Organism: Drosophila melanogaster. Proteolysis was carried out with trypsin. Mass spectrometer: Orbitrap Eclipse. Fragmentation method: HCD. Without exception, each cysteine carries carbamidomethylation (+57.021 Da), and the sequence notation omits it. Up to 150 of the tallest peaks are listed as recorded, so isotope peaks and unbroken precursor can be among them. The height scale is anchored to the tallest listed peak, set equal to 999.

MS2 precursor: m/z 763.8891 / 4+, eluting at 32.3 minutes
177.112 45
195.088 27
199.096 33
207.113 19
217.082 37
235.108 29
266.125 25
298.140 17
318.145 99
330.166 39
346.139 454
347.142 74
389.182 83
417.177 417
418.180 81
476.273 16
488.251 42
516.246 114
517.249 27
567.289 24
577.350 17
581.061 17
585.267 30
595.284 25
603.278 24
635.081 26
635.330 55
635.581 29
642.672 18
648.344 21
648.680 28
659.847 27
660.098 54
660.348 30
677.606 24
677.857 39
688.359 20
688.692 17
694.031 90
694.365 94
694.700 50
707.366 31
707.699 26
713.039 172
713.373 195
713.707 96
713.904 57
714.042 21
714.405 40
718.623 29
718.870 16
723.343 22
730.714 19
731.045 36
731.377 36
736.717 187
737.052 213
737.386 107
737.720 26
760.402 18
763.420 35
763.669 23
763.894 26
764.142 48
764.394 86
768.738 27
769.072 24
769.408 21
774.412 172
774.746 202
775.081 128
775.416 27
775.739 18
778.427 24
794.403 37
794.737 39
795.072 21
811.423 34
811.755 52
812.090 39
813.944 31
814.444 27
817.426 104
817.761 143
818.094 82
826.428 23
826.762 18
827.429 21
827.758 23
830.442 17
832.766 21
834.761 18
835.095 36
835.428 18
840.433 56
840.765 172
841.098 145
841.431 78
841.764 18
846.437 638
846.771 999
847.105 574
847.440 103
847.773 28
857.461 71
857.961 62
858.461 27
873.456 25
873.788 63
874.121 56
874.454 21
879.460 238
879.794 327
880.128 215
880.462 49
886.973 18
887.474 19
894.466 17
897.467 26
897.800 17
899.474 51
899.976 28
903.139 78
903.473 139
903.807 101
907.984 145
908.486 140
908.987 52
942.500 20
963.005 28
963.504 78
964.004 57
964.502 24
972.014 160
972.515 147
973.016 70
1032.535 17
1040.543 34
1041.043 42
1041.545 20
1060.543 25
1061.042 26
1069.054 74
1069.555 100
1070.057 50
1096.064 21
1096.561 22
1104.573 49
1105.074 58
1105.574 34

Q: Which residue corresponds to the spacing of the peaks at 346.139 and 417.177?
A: Observed difference: 71.038. Matching residue: alanine (A). Residue mass: 71.037.

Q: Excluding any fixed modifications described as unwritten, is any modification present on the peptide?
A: Yes, record cyclisation to pyroglutamate on the N-terminus.

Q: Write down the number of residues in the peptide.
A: It has 29 residues.

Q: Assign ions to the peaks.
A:
y_11++	577.350
y_13++	713.904
y_13+++	476.273
y_14++	778.427
y_15++	813.944
y_16++	857.461
y_17++	907.984
y_18++	972.014
y_18+++	648.344
y_19++	1040.543
y_19+++	694.031
y_20++	1069.054
y_20+++	713.039
y_21++	1104.573
y_21+++	736.717
y_22+++	774.412
y_23+++	817.426
y_24+++	846.437
y_25+++	879.460
y_26+++	903.139
y_26++++	677.606
b_3	346.139
b_4	417.177
b_5	516.246
b_6	603.278
y_17-NH3++	899.474
y_18-H2O++	963.005
y_18-NH3++	963.504
y_20-NH3++	1060.543
y_21-NH3++	1096.064
b_6-H2O	585.267
a_3	318.145
a_4	389.182
a_5	488.251
parent++++	763.894
int GH	195.088
int AY-CO	207.113
int SE	217.082
int AY	235.108
int HQ	266.125
int SEL	330.166
b_3 13C	347.142
b_4 13C	418.180
b_5 13C	517.249
y_18+++ 13C	648.680
y_26++++ 13C	677.857
y_19+++ 13C	694.365
y_19+++ 13C2	694.700
y_20+++ 13C	713.373
y_20+++ 13C2	713.707
y_20+++ 13C3	714.042
y_13++ 13C	714.405
y_21+++ 13C	737.052
y_21+++ 13C2	737.386
y_21+++ 13C3	737.720
parent++++ 13C	764.142
parent++++ 13C2	764.394
y_22+++ 13C	774.746
y_22+++ 13C2	775.081
y_22+++ 13C3	775.416
y_15++ 13C	814.444
y_23+++ 13C	817.761
y_23+++ 13C2	818.094
y_24+++ 13C	846.771
y_24+++ 13C2	847.105
y_24+++ 13C3	847.440
y_16++ 13C	857.961
y_16++ 13C2	858.461
y_25+++ 13C	879.794
y_25+++ 13C2	880.128
y_25+++ 13C3	880.462
y_17-NH3++ 13C	899.976
y_26+++ 13C	903.473
y_26+++ 13C2	903.807
y_17++ 13C	908.486
y_17++ 13C2	908.987
y_18-NH3++ 13C	964.004
y_18-NH3++ 13C2	964.502
y_18++ 13C	972.515
y_18++ 13C2	973.016
y_19++ 13C	1041.043
y_19++ 13C2	1041.545
y_20-NH3++ 13C	1061.042
y_20++ 13C	1069.555
y_20++ 13C2	1070.057
y_21-NH3++ 13C	1096.561
y_21++ 13C	1105.074
y_21++ 13C2	1105.574

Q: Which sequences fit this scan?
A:
1. (pyro)-QAYAVSELAGHQTSAESWGTGRAVARIPR - almost certain, 99%